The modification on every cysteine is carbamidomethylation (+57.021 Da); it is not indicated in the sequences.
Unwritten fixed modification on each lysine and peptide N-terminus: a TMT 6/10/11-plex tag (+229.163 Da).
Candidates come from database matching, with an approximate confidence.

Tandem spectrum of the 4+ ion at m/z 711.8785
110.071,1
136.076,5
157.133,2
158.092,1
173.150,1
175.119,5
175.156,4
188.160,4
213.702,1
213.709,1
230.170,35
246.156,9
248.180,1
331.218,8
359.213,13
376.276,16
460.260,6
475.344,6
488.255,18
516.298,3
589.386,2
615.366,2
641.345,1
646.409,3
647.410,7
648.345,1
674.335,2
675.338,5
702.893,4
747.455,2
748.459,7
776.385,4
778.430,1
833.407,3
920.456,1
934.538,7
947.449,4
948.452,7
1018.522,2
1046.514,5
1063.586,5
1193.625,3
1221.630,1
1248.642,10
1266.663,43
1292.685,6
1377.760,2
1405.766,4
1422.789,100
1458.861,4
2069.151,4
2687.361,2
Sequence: TGQVYYNTDDEREGGSVLVKR (very likely)
Modified residues: only the fixed ones | Chemical formula: C117[13C]8H200N32[15N]2O41 | Calculated monoisotopic mass: 2843.4819 Da | Error: +1.0 ppm | Backbone bonds with an ion: 6 of 20 | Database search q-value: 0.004 | Organism: Homo sapiens | Observed mass: 2843.485 Da | Residues whose order the peaks leave open: G2-Q3, Y6-D10, E11-K20
Fragment ions: 230.17 -> cleaved tag; 1248.64 -> y20-H2O²⁺; 331.22 -> b1; 175.12 -> y1; 136.08 -> imm Y; 1458.86 -> y11; 516.30 -> b3; 615.37 -> b4; 158.09 -> y1-NH3; 778.43 -> b5

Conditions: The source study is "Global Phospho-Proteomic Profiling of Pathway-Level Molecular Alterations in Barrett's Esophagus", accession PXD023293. The analysed material came from Homo sapiens. Experimental condition: material: esophageal biopsy; multiplexed: Barrett's esophagus, paired adjacent normal and non-Barrett's control biopsies. Protease for the digest: trypsin. Acquisition was done on Q Exactive HF-X. Where isotope peaks gave a fragment's charge, it was converted to its singly charged m/z.